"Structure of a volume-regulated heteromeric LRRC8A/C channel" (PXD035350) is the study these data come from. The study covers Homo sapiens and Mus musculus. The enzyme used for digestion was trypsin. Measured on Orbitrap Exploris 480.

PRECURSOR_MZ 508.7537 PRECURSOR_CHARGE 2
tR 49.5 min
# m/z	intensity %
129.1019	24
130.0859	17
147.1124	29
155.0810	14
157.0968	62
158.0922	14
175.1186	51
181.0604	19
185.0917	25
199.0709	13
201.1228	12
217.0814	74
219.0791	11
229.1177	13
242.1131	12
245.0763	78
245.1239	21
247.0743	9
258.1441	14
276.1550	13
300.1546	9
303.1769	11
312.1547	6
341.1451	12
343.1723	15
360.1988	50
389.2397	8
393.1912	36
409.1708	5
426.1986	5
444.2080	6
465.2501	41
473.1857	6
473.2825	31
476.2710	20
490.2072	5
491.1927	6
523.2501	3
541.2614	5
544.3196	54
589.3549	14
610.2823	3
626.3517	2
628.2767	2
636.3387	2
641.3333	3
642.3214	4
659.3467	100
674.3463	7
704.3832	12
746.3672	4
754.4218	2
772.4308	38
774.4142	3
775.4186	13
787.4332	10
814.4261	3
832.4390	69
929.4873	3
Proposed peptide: DEIDAIGGAR [99%]
PTMs: none | Calculated mass: 1015.4934 Da | Mass error: -0.6 ppm | Intensity explained: 49% | Precursor neutral mass: 1015.493 Da
Assigned peaks: 158.09 = y1-NH3, 175.12 = y1, 201.12 = internal-ID-CO, 217.08 = a2, 229.12 = internal-ID, 245.08 = b2, 300.15 = internal-IDA, 303.18 = y3, 343.17 = y4-NH3, 360.20 = y4, 473.19 = b4, 473.28 = y5, 544.32 = y6, 641.33 = y7-H2O, 642.32 = y7-NH3, 659.35 = y7, 754.42 = y8-H2O, 772.43 = y8